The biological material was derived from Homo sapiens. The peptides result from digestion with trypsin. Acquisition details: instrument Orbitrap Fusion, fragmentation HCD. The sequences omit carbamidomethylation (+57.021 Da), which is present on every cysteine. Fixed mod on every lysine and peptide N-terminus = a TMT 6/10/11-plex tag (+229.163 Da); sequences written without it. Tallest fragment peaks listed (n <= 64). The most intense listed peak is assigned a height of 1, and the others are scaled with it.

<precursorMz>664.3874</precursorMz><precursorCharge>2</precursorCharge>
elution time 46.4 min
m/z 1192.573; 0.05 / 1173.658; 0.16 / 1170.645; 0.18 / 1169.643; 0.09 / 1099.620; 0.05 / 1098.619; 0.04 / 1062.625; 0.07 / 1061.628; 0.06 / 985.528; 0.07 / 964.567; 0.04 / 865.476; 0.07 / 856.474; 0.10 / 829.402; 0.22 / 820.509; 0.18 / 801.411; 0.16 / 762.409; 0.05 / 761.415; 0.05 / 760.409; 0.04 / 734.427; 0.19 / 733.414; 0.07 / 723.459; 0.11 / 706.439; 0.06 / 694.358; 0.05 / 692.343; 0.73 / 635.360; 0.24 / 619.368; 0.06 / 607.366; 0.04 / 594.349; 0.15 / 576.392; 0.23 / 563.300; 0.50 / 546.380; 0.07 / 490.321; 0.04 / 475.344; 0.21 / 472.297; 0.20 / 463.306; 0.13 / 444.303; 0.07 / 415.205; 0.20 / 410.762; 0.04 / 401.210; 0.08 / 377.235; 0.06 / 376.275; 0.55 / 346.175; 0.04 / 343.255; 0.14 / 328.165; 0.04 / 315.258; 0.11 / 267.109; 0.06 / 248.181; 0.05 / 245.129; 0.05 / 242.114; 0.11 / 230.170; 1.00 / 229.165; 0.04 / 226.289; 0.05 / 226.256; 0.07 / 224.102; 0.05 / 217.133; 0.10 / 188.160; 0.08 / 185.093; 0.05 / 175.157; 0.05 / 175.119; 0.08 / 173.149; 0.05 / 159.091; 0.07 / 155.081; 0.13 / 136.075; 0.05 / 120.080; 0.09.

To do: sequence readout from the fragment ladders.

Precursor m/z 664.3874, charge 2+, neutral mass 1326.760 Da.

y series read C-terminus first; origin at water plus a proton (19.018):
y1 376.275: +357.257 = K(+229.16)
y2 463.306: +87.031 = S
y3 594.349: +131.043 = M
y5 856.474: +262.125 = a gap (could be V + Y, in either order)
y6 985.528: +129.054 = E
MH+ exceeds the last y ion by 342.24, corresponding to L/I with the terminal +229.16

Starting from a proton (1.007), the b series reads from the N-terminus:
b1 343.255: +342.248 = L/I with the terminal +229.16
b2 472.297: +129.042 = E
b3 635.360: +163.063 = Y
b4 734.427: +99.067 = V
b5 865.476: +131.049 = M
End of the b ladder to MH+ - H2O: 444.28 = a gap (could be K(+229.16) + S, in either order)

Matched peptide: LEYVMSK. Calculated mass: 1326.762 Da. Caveat: nothing in these steps tells L from I.

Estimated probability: 99%
Fragment ions:
136.075	Y immonium
230.170	whole tag
315.258	a1
343.255	b1
376.275	y1
444.303	a2
463.306	y2
472.297	b2
594.349	y3
607.366	a3
635.360	b3
734.427	b4
856.474	y5
865.476	b5
985.528	y6